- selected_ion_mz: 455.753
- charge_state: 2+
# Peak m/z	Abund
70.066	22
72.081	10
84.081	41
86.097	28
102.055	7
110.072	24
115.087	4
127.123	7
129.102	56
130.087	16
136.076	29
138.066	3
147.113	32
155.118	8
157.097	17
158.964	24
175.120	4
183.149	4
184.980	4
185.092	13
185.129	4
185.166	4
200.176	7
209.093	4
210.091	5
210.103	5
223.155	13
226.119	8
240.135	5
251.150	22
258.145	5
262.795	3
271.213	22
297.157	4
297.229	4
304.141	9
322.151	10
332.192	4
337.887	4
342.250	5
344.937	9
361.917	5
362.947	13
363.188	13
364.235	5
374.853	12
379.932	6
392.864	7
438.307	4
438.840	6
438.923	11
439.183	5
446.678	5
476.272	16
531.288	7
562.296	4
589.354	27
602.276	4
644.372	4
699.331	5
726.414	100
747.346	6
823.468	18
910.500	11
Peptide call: SPHLISEK
Conf.: 99%
Modifications: none
Monoisotopic mass: 909.4920 Da
Explained intensity: 63%
Bond coverage: 6 of 7
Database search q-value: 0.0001
Protein match: Putative Sulfotransferase domain protein (NVIE_021720, A0A060HTL7)
Location: 107-114
Protein's organism: Nitrososphaera viennensis
Measured neutral mass: 909.491 Da
Residues the ladder does not order: S6-E7
What each peak is: {"y6": 726.414, "y1-H2O": 129.102, "imm. K-NH3": 84.081, "y1": 147.113, "imm. L/I": 86.097, "y5": 589.354, "imm. H": 110.072, "internal HL": 251.150, "imm. P": 70.066, "y7": 823.468, "a2": 157.097, "y1-NH3": 130.087, "y4": 476.272, "y3": 363.188, "internal HL-CO": 223.155, "b2": 185.092, "p": 910.500, "b3": 322.151, "b3-H2O": 304.141, "imm. E": 102.055, "y2-H2O": 258.145, "internal HLI": 364.235}

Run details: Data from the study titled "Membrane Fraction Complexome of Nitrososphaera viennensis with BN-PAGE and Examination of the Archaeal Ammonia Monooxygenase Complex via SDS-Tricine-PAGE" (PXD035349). Biological source: Nitrososphaera viennensis EN76. The sample: strain: EN76; material: membrane fraction; medium: freshwater medium with ammonium chloride and pyruvate; setting: continuous bioreactor culture; extract: n-dodecyl-beta-D-maltoside solubilised membrane proteins, gel bands. Protein cleavage by trypsin. Acquired on Q Exactive HF. Charge deconvolution was applied to those fragments whose charge was readable.